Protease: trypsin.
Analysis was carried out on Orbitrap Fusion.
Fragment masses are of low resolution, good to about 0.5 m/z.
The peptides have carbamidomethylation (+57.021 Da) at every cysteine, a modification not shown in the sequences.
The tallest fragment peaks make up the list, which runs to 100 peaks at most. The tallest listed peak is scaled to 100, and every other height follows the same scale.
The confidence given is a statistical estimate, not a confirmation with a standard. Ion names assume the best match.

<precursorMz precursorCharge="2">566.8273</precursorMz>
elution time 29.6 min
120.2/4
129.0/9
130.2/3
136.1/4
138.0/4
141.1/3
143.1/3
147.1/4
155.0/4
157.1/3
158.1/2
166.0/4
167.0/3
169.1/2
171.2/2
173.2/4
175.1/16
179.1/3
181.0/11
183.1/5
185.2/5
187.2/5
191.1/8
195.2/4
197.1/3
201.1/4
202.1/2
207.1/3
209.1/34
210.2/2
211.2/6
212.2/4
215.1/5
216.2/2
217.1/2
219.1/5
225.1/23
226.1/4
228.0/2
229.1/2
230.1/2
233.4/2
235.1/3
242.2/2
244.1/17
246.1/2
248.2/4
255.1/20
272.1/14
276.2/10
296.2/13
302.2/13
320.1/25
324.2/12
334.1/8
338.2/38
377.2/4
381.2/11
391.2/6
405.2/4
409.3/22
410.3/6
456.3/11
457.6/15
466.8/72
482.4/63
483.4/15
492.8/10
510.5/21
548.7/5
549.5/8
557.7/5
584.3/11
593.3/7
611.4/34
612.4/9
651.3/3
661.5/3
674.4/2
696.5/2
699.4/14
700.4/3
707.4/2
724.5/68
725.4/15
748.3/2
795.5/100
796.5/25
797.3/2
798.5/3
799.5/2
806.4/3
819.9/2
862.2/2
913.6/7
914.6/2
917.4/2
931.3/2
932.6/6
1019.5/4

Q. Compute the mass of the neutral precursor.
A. M = (m/z − 1.00728) × 2 = 1131.640 Da.

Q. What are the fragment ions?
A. {"175.1": "y1 +R", "272.1": "y2 +P", "482.4": "y4 +PI", "611.4": "y5 +E", "724.5": "y6 +I", "795.5": "y7 +A", "932.6": "y8 +H", "466.8": "y8++", "1019.5": "y9 +S", "510.5": "y9++", "201.1": "b2 +LS", "338.2": "b3 +H", "409.3": "b4 +A", "651.3": "b6 +IE", "748.3": "b7 +P", "255.1": "y2-NH3", "593.3": "y5-H2O", "707.4": "y6-NH3", "183.1": "b2-H2O", "320.1": "b3-H2O", "391.2": "b4-H2O", "173.2": "a2", "381.2": "a4", "410.3": "b4 M+1", "483.4": "y4 M+1", "612.4": "y5 M+1", "725.4": "y6 M+1", "796.5": "y7 M+1"}

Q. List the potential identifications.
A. LSHAIEPIPR 99%

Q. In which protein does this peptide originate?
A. Ectoine hydroxylase (MSMEI_3808, I7GAT4), residues 24 to 33.

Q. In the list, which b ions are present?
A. b2, b3, b4, b6 and b7.

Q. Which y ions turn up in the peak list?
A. y1, y2, y4, y5, y6, y7, y8 and y9.

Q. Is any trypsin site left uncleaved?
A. Zero.